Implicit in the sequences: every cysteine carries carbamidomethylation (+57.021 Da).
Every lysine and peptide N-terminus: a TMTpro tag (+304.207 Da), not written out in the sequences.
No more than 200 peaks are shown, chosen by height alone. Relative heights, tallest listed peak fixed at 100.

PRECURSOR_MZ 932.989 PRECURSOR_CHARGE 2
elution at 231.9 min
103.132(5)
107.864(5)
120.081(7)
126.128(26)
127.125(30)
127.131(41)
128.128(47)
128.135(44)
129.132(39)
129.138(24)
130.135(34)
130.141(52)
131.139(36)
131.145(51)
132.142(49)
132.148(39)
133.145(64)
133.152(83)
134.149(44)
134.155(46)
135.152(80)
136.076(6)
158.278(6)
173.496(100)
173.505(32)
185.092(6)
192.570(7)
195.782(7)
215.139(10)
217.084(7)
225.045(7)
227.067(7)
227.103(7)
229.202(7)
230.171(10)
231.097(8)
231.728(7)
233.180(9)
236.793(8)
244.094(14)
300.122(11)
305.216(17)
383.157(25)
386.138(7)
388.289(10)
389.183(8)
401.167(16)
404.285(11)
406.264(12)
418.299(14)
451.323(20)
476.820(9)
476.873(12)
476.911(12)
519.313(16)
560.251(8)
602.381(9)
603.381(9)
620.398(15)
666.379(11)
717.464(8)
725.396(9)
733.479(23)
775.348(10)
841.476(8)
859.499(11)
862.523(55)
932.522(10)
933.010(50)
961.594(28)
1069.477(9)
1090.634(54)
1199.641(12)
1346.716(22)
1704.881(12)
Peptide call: TITLEVEPSDTIEN
Confidence: 90%
PTMs: only the fixed ones
Monoisotopic mass: 1863.9638 Da
Intensity explained: 65%
Neutral mass: 1863.963 Da
Interpreted peaks: 126.128: tag reporter, 127.125: tag reporter, 127.131: tag reporter, 128.128: tag reporter, 128.135: tag reporter, 129.132: tag reporter, 129.138: tag reporter, 130.135: tag reporter, 130.141: tag reporter, 131.139: tag reporter, 131.145: tag reporter, 132.142: tag reporter, 132.148: tag reporter, 133.145: tag reporter, 133.152: tag reporter, 134.149: tag reporter, 134.155: tag reporter, 135.152: tag reporter, 244.094: y2-H2O, 300.122: PSD internal, 305.216: whole tag, 401.167: PSDT internal, 406.264: b1, 602.381: b3-H2O, 620.398: b3, 733.479: b4, 775.348: y7, 862.523: b5, 961.594: b6, 1090.634: b7

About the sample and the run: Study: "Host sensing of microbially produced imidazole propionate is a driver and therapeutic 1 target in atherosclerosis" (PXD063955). Derived from Mus musculus. Peptides were generated by digestion with trypsin. Data were collected with HCD fragmentation on Orbitrap Fusion.